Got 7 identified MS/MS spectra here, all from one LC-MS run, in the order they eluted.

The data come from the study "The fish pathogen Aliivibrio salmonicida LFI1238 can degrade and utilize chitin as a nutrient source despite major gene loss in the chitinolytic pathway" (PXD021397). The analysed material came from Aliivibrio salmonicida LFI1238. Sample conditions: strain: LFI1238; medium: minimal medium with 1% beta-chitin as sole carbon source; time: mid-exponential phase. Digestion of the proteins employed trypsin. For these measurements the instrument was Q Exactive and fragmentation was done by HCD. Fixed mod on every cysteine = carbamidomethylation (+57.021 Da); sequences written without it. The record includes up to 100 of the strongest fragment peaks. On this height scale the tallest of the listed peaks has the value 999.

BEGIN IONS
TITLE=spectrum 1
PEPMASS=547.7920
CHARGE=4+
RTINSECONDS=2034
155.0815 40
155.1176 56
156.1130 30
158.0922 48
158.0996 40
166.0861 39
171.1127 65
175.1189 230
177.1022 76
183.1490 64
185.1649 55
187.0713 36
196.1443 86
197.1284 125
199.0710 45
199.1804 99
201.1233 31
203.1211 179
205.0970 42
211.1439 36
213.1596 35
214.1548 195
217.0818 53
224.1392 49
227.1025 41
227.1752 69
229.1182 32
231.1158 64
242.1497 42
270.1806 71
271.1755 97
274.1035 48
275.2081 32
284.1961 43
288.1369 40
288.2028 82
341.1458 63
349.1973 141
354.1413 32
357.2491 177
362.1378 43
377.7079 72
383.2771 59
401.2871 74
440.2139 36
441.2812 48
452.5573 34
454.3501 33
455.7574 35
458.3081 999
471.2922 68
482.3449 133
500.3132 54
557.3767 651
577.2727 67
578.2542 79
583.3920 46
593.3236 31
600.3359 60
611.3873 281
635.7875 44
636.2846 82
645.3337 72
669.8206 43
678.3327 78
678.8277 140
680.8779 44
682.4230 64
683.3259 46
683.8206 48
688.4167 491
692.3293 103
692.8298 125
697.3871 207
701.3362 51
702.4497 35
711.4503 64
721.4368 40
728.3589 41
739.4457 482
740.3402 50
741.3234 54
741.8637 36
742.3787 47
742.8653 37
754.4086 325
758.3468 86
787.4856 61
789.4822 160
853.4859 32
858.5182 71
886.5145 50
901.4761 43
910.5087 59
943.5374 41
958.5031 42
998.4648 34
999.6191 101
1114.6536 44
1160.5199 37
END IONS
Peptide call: QISEHYKESEGLVMVGLLR (confident, 99%)
Labelled peaks:
158.09  y(1)-NH3
171.11  GL internal
175.12  y(1)
185.16  LV-CO internal
187.07  EG internal
199.07  SE-H2O internal
199.18  LL-CO internal
201.12  IS internal
203.12  VM-CO internal
213.16  LV internal
214.15  a(2)
217.08  SE internal
224.14  b(2)-H2O
227.18  LL internal
231.12  VM internal
242.15  b(2)
270.18  GLV internal
271.18  y(2)-NH3
274.10  SEG internal
284.20  GLL internal
288.14  MVG internal
288.20  y(2)
354.14  SEH internal
401.29  y(3)
440.21  b(4)-H2O
441.28  y(4)-NH3
458.31  y(4)
557.38  y(5)
577.27  b(5)-H2O
578.25  b(5)-NH3
635.79  b(11)-H2O++
636.28  b(11)-NH3++
688.42  y(6)
692.33  b(12)-H2O++
692.83  b(12)-H2O++ M+1
701.34  b(12)++
740.34  b(6)-H2O
741.32  b(6)-NH3
741.86  b(13)-H2O++
758.35  b(6)
787.49  y(7)
998.46  b(8)-NH3
Likely co-fragmented peptide: RLLVEAGFGPENPLK (3+, m/z 547.31): y(3) 357.25, b(3) 383.28, y(4) 471.29, b(4) 482.34, y(5) 600.34, b(5) 611.39, b(6) 682.42, y(6) 697.39, b(7) 739.45, y(7) 754.41, b(8) 886.51, y(8) 901.48, b(9) 943.54, y(9) 958.50

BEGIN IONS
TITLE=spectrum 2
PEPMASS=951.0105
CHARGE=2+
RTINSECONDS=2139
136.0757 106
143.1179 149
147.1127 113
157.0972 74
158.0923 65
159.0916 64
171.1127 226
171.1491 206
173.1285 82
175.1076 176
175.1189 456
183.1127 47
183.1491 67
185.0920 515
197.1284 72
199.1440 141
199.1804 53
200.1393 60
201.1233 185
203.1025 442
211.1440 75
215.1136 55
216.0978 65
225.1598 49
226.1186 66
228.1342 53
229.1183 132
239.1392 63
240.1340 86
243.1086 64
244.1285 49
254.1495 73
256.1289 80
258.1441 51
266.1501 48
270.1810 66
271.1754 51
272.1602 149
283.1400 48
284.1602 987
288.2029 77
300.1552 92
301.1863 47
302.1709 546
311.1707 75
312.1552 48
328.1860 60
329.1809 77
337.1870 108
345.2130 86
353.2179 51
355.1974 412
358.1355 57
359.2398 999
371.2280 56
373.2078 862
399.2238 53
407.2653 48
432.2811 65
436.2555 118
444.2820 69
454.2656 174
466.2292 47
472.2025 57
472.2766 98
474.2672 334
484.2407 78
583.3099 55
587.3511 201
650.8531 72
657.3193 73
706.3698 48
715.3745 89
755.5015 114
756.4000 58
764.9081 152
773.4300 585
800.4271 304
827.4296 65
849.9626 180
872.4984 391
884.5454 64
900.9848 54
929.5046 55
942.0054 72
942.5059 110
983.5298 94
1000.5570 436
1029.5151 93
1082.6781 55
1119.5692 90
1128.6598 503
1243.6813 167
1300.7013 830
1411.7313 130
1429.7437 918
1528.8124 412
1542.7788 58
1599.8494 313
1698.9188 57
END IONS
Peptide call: TTVAVEGDKQVWIDALR (confident, 99%)
Labelled peaks:
143.12  VA-CO internal
158.09  y(1)-NH3
159.09  imm(W)
171.11  VA internal
173.13  TV-CO internal
175.11  a(2)
175.12  y(1)
183.11  TV-H2O internal
185.09  b(2)-H2O
200.14  QV-CO internal
201.12  TV internal
203.10  b(2)
228.13  QV internal
229.12  VE internal
244.13  DK internal
254.15  TVA-H2O internal
270.18  VAV internal
271.18  y(2)-NH3
272.16  TVA internal
284.16  b(3)-H2O
288.20  y(2)
300.16  AVE internal
302.17  b(3)
345.21  a(4)
355.20  b(4)-H2O
359.24  y(3)
371.23  TVAV internal
373.21  b(4)
399.22  VAVE internal
444.28  a(5)
454.27  b(5)-H2O
472.28  b(5)
474.27  y(4)
583.31  b(6)-H2O
587.35  y(5)
650.85  y(11)++
706.37  y(12)-H2O++
715.37  y(12)++
756.40  y(6)-NH3
764.91  y(13)++
773.43  y(6)
800.43  y(14)++
849.96  y(15)++
872.50  y(7)
942.01  parent-H2O++
942.51  parent-H2O++ M+1
983.53  y(8)-NH3
1000.56  y(8)
1029.52  b(10)
1128.66  y(9)
1243.68  y(10)
1300.70  y(11)
1411.73  y(12)-H2O
1429.74  y(12)
1528.81  y(13)
1542.78  b(14)
1599.85  y(14)
1698.92  y(15)

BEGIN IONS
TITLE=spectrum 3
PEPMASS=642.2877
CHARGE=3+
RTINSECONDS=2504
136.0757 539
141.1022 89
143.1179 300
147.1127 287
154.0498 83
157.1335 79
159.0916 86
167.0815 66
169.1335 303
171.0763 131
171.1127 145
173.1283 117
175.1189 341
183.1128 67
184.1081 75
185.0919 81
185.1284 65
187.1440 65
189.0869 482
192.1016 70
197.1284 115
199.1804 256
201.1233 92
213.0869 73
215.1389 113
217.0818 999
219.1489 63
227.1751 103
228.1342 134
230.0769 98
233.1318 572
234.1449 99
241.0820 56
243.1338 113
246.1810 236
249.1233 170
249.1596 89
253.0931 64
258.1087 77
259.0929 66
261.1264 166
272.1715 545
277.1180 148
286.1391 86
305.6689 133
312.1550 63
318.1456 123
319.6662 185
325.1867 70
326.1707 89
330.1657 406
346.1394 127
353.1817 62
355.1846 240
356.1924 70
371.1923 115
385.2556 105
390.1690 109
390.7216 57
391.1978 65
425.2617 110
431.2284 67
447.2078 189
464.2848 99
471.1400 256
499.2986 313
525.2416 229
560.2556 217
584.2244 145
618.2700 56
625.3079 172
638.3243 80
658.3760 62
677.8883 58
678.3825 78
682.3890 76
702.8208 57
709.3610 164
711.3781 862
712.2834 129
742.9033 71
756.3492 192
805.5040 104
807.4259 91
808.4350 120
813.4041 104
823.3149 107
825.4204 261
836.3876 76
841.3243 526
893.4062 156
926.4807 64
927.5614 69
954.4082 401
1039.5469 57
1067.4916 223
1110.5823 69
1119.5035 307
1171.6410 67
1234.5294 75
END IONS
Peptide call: M[Oxidation]IEMGIDPEHMTWYR (confident, 98%)
Labelled peaks:
136.08  imm(Y)
159.09  imm(W)
175.12  y(1)
197.13  b(2)-CH4SO
233.13  a(2)
261.13  b(2)
326.17  b(3)-CH4SO
390.17  b(3)
447.21  y(6)++
560.26  y(8)++
625.31  y(4)
702.82  y(11)++
756.35  y(5)
893.41  y(6)
1119.50  y(8)
1234.53  y(9)

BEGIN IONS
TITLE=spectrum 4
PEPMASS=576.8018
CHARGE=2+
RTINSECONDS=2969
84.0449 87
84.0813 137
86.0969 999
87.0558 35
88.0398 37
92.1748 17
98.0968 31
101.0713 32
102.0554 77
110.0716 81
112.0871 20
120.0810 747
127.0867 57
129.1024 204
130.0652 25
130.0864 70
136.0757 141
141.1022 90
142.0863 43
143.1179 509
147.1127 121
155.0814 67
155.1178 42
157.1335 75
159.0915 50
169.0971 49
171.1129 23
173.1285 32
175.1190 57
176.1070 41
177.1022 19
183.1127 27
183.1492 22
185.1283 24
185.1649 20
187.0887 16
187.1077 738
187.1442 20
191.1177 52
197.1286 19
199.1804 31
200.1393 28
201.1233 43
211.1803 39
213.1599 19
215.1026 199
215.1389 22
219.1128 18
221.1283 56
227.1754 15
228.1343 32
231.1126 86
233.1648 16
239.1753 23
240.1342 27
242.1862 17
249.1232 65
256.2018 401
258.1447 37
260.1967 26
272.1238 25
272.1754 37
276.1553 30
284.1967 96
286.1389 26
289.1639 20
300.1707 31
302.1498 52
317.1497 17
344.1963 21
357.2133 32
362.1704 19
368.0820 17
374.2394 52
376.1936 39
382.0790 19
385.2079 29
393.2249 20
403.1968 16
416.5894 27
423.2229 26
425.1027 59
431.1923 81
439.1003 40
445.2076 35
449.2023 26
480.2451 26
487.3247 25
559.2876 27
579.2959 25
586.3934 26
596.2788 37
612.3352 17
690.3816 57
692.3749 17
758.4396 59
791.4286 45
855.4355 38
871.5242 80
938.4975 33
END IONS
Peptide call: DVFTLPGFEK (confident, 99%)
Labelled peaks:
84.04  imm(E-H2O)
84.08  imm(K-NH3)
86.10  imm(L/I)
88.04  a(1)
102.06  imm(E)
120.08  imm(F)
127.09  PG-CO internal
129.10  y(1)-H2O
130.09  y(1)-NH3
147.11  y(1)
155.08  PG internal
187.11  a(2)
187.14  TL-CO internal
197.13  TL-H2O internal
215.10  b(2)
215.14  TL internal
221.13  FT-CO internal
231.11  FT-H2O internal
249.12  FT internal
258.14  y(2)-H2O
276.16  y(2)
302.15  PGF internal
362.17  b(3)
423.22  y(3)
431.19  PGFE internal
445.21  b(4)-H2O
480.25  y(4)
559.29  y(5)-H2O
690.38  y(6)
791.43  y(7)
938.50  y(8)

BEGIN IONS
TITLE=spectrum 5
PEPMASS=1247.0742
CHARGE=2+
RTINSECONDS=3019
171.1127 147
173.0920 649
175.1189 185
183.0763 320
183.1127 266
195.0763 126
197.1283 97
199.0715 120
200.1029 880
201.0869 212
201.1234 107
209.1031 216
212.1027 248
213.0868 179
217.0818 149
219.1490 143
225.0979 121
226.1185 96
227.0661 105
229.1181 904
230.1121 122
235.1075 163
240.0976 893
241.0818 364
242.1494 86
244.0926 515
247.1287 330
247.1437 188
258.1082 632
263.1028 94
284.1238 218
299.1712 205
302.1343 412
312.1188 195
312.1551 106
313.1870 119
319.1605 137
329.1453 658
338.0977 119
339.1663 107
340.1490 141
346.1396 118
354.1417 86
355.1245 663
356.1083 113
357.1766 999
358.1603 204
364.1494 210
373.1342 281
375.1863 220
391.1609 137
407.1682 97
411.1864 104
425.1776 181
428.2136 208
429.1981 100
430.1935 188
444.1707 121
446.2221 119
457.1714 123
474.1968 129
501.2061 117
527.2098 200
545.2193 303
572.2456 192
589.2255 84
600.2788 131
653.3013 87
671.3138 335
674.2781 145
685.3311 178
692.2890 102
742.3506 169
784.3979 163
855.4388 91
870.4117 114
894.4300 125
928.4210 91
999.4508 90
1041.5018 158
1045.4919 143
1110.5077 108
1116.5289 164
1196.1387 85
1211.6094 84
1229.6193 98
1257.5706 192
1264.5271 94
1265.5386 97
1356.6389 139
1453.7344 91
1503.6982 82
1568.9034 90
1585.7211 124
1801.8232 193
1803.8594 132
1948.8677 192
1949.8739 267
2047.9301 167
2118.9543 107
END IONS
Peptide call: TAEQDFSEDQLIAHSEFVAQEV (confident, 99%)
Labelled peaks:
173.09  b(2)
229.12  y(2)-H2O
247.13  y(2)
284.12  b(3)-H2O
299.17  VAQ internal
302.13  b(3)
329.15  AEQ internal
346.14  FSE-H2O internal
354.14  HSE internal
355.12  EQD-H2O internal
357.18  y(3)-H2O
358.16  y(3)-NH3
364.15  FSE internal
373.13  EQD internal
375.19  y(3)
391.16  QDF internal
425.18  AHSE internal
428.21  y(4)-H2O
429.20  y(4)-NH3
430.19  b(4)
444.17  AEQD internal
446.22  y(4)
501.21  HSEF internal
527.21  b(5)-H2O
545.22  b(5)
674.28  b(6)-H2O
692.29  b(6)
784.40  y(14)-H2O++
1045.49  y(9)
1116.53  y(10)
1211.61  y(11)-H2O
1229.62  y(11)
1264.53  b(11)
1265.54  b(11) M+1
1453.73  y(13)-NH3
1585.72  b(14)
1948.87  b(17)
1949.87  b(17) M+1
2047.93  b(18)
2118.95  b(19)

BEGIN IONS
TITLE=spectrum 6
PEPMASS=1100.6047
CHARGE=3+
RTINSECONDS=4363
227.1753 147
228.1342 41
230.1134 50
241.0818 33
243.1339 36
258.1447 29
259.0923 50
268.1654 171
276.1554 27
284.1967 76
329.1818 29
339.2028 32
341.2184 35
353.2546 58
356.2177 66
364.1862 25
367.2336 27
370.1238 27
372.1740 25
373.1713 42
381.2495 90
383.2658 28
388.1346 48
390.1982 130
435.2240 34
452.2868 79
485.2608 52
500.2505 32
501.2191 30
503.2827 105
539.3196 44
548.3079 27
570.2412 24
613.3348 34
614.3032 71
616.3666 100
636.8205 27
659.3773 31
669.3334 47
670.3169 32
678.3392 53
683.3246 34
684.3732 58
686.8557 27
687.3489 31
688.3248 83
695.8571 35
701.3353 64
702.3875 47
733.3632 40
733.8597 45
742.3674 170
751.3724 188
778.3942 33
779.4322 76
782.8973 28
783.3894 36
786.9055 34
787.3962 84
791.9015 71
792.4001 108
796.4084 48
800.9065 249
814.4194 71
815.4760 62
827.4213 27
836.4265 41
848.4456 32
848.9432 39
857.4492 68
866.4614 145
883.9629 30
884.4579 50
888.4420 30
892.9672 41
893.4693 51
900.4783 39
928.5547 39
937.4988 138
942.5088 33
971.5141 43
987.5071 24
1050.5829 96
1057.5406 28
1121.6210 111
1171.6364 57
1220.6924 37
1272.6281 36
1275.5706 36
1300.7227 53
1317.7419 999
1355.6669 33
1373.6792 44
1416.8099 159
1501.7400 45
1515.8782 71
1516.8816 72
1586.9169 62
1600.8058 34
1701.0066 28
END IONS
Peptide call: LIEEESLKDNTTQVLAVVPVAIASYLLNEK (confident, 99%)
Labelled peaks:
227.18  b(2)
228.13  QV internal
230.11  TQ internal
241.08  EE-H2O internal
243.13  IE internal
258.14  y(2)-H2O
259.09  EE internal
268.17  PVA internal
276.16  y(2)
284.20  VLA internal
329.18  TQV internal
341.22  QVL internal
356.22  b(3)
364.19  SYL internal
367.23  AVVP internal
370.12  EEE-H2O internal
372.17  IEE internal
373.17  y(3)-NH3
381.25  PVAI internal
383.27  VLAV internal
388.13  EEE internal
390.20  y(3)
435.22  IASY internal
452.29  PVAIA internal
485.26  b(4)
501.22  IEEE internal
503.28  y(4)
539.32  PVAIAS internal
614.30  b(5)
616.37  y(5)
636.82  b(11)++
659.38  y(12)++
678.34  b(12)-H2O++
683.32  b(6)-H2O
687.35  b(12)++
701.34  b(6)
742.37  b(13)-H2O++
751.37  b(13)++
779.43  y(6)
791.90  b(14)-H2O++
792.40  b(14)-NH3++
796.41  b(7)-H2O
800.91  b(14)++
814.42  b(7)
848.45  y(7)-H2O
848.94  b(15)-NH3++
857.45  b(15)++
866.46  y(7)
883.96  b(16)-H2O++
884.46  b(16)-NH3++
892.97  b(16)++
893.47  b(16)++ M+1
937.50  y(8)
942.51  b(8)
1050.58  y(9)
1057.54  b(9)
1121.62  y(10)
1220.69  y(11)
1272.63  b(11)
1300.72  y(12)-NH3
1317.74  y(12)
1355.67  b(12)-H2O
1373.68  b(12)
1416.81  y(13)
1501.74  b(13)
1515.88  y(14)
1516.88  y(14) M+1
1586.92  y(15)
1600.81  b(14)

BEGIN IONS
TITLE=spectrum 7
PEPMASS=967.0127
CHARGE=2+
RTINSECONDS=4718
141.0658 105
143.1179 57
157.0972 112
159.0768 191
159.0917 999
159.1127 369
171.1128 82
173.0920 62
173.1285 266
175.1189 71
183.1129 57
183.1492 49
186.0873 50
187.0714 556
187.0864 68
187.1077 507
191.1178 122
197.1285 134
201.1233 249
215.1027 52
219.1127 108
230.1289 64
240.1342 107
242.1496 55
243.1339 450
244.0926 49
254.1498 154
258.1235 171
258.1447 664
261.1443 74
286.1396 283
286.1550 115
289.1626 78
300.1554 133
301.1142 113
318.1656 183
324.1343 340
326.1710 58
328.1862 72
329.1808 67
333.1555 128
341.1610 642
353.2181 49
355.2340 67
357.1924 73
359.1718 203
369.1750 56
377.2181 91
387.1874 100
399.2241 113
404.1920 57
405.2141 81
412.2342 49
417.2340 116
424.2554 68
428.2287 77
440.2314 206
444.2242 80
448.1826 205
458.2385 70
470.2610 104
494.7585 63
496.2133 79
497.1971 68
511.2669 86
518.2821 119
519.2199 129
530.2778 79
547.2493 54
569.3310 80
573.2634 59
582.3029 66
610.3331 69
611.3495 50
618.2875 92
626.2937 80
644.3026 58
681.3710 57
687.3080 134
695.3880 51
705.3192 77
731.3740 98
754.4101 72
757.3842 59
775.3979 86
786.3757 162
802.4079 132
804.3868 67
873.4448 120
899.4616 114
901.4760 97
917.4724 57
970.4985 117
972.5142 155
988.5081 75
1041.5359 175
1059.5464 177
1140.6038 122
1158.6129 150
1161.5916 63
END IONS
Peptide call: SVAFGQDVLAAVWATVGEL (probable, 90%)
Labelled peaks:
143.12  VA-CO internal
157.10  VG internal
159.08  GE-CO internal
159.09  imm(W)
159.11  a(2)
171.11  VA internal
173.09  AT internal
173.13  TV-CO internal
183.11  TV-H2O internal
186.09  GQ internal
187.07  GE internal
187.11  b(2)
191.12  AF-CO internal
201.12  TV internal
215.10  DV internal
219.11  AF internal
230.13  WA-CO internal
240.13  b(3)-H2O
242.15  AAV internal
243.13  y(2)-H2O
244.09  QD internal
258.12  WA internal
258.14  b(3)
261.14  y(2)
286.14  VGE internal
286.16  VW internal
300.16  y(3)-H2O
301.11  GQD internal
318.17  y(3)
328.19  DVL internal
329.18  ATVG internal
333.16  FGQ internal
341.16  WAT-H2O internal
355.23  VLAA internal
357.19  AVW internal
359.17  WAT internal
377.22  a(4)
387.19  TVGE internal
399.22  y(4)-H2O
404.19  AFGQ internal
405.21  b(4)
417.23  y(4)
428.23  AAVW internal
444.22  b(5)-H2O
448.18  FGQD internal
458.24  VWAT internal
518.28  y(5)
573.26  b(6)-NH3
687.31  b(7)-H2O
705.32  b(7)
757.38  y(7)-H2O
775.40  y(7)
786.38  b(8)-H2O
804.39  b(8)
899.46  b(9)-H2O
917.47  b(9)
970.50  b(10)-H2O
988.51  b(10)
1041.54  b(11)-H2O
1059.55  b(11)
1140.60  b(12)-H2O
1158.61  b(12)